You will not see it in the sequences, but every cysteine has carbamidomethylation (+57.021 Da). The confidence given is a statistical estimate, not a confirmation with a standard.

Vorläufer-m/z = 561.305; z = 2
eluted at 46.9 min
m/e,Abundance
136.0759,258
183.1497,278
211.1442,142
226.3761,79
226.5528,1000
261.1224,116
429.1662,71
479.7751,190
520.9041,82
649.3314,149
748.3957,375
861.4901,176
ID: YPIVMNSVAK, 90%
Molecular formula: C51H84N12O14S
Calculated monoisotopic mass: 1120.5951 Da
Intensity explained: 58%
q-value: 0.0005
Taxon: Fervidobacterium gondwanense
Order not shown by the fragments: M5-K10
Peak assignments: 649.3314 -> y6, 748.3957 -> y7, 861.4901 -> y8, 479.7751 -> y9++, 261.1224 -> b2, 183.1497 -> int. PI-CO, 211.1442 -> int. PI, 136.0759 -> immonium Y

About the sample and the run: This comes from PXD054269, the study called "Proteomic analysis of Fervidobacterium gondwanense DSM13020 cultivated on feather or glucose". Sample origin: Fervidobacterium gondwanense DSM 13020. Sample details: strain: DSM 13020; genome: CP126501. The proteins were cleaved with trypsin. The measurements were made on Orbitrap Exploris 480.